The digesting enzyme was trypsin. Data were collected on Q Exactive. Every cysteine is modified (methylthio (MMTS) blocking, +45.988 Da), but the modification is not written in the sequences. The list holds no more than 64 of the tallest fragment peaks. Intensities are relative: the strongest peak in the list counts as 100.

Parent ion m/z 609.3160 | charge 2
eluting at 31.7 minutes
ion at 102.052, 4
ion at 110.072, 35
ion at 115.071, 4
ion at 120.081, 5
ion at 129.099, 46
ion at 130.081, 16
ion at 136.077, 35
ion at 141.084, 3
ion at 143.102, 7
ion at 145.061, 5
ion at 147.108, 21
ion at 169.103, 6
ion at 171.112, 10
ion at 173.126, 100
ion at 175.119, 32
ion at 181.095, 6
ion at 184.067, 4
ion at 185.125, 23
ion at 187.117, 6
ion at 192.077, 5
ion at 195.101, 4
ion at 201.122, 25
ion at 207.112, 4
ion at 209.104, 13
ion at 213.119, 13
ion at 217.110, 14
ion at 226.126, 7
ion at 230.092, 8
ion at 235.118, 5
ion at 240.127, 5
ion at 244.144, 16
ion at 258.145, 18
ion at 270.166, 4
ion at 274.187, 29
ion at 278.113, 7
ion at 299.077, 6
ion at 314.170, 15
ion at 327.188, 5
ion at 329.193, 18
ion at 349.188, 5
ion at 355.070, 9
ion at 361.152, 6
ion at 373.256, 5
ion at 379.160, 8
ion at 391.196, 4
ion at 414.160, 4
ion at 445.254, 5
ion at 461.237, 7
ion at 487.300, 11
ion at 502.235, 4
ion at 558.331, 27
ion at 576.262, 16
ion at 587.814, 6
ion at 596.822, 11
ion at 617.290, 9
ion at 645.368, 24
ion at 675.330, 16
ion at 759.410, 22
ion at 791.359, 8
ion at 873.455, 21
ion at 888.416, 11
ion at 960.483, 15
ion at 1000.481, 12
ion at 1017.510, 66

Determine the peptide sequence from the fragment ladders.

The precursor sits at m/z 609.3160 with charge 2+, so the neutral mass is 1216.617 Da.

Take water plus a proton (19.018) as the start and read the y series from the C-terminus:
y1 175.119: +156.101 = R
y2 274.187: +99.068 = V
y3 373.256: +99.069 = V
y4 487.300: +114.044 = N
y5 558.331: +71.031 = A
y6 645.368: +87.037 = S
y7 759.410: +114.042 = N
y8 873.455: +114.045 = N
y9 960.483: +87.028 = S
y10 1017.510: +57.027 = G
Intact peptide (MH+) less the final y ion: 200.11 = tentatively L/I + S, or T + V, order unknown

Reading from the N-terminal end, the b series starts at a proton (1.007):
b2 201.122: +200.115 = tentatively L/I + S, or T + V, order unknown
b3 258.145: +57.023 = G

What the steps support is [200.115 Da]GSNNSANVVR; they leave the rest open.

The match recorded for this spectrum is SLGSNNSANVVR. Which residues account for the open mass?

SL weighs 200.116, for the gap of 200.115.
Calculated mass 1216.616 Da; observed 1216.617 Da.

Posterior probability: 99%
Fragment annotation: 145.061 = int. GS | 171.112 = int. LG | 173.126 = a2 | 175.119 = y1 | 201.122 = b2 | 258.145 = b3 | 274.187 = y2 | 373.256 = y3 | 487.300 = y4 | 558.331 = y5 | 645.368 = y6 | 759.410 = y7 | 873.455 = y8 | 960.483 = y9 | 1000.481 = y10-NH3 | 1017.510 = y10